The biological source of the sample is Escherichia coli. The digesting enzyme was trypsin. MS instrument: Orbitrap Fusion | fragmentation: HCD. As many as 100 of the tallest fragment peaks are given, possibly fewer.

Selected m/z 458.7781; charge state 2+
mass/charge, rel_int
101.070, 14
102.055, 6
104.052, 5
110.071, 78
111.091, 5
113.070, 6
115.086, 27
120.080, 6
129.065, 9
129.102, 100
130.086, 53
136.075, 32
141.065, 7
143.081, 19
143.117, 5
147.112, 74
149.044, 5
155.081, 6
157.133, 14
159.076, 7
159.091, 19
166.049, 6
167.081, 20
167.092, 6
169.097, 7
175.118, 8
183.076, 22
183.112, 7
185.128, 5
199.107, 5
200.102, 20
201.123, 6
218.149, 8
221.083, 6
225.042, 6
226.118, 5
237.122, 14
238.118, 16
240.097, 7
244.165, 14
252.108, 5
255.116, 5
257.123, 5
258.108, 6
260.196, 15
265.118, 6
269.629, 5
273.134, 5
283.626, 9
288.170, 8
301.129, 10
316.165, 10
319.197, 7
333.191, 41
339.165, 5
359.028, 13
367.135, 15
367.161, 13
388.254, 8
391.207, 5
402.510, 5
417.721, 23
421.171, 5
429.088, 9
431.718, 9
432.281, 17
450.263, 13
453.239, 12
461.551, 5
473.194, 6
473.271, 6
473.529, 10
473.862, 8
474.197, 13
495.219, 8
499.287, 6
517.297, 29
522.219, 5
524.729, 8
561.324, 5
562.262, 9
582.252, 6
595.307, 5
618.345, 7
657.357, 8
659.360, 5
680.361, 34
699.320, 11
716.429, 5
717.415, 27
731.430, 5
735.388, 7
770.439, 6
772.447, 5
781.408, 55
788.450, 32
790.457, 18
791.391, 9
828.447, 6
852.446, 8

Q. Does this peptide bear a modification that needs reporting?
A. None to report.

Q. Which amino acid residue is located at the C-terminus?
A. K, that is, lysine.

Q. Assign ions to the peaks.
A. 147.112 y1 +K; 260.196 y2 +L; 432.281 y4 +TA; 618.345 y6 +AD; 731.430 y7 +L; 788.450 y8 +G; 657.357 b7; 770.439 b8 +L; 129.102 y1-H2O; 130.086 y1-NH3; 169.097 b2-NH3; 450.263 precursor-NH3²⁺

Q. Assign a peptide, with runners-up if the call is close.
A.
* KGLADTALK | 99%

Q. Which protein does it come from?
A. DNA-directed RNA polymerase subunit beta' (rpoC, P0A8T8), residues 781 to 789.

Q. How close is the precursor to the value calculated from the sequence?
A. Since the calculated m/z is 458.7767, the error works out to +3.0 ppm.